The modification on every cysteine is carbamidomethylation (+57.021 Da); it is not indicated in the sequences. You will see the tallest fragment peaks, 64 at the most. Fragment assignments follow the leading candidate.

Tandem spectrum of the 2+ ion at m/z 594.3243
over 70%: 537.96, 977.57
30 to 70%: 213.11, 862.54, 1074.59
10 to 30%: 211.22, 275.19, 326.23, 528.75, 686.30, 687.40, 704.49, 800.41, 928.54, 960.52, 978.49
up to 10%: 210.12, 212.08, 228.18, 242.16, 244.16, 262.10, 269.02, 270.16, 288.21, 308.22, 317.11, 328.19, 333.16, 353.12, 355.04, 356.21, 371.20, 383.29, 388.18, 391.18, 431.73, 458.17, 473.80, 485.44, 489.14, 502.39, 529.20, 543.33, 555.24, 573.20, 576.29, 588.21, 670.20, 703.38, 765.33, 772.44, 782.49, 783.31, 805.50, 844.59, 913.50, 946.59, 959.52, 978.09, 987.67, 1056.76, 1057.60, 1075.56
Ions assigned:
211.22 b2
275.19 y2
308.22 b3-H2O
326.23 b3
383.29 b4
485.44 y4-NH3
502.39 y4
537.96 y9++
686.30 b6
704.49 y5
772.44 a7
782.49 b7-H2O
800.41 b7
805.50 y6
844.59 y7-H2O
862.54 y7
913.50 b8
959.52 y8-H2O
960.52 y8-NH3
977.57 y8
1057.60 y9-NH3
1074.59 y9
1075.56 y9 isotope
Potential peptides:
1. LPDGTW(ox)NLKK (90%)
Modified residues: oxidation on W6
Elemental formula: C54H86N14O16
Calculated monoisotopic mass: 1186.6346 Da
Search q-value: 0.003
Species: Homo sapiens
Measured neutral mass: 1186.634 Da

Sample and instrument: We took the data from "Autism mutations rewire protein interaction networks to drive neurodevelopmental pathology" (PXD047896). The sample was prepared from Homo sapiens. Experimental condition: method: Orbitrap Fusion Lumos, label-free. Proteolytic enzyme: trypsin. The method of fragmentation was HCD. Fragment tolerance: 0.5 m/z.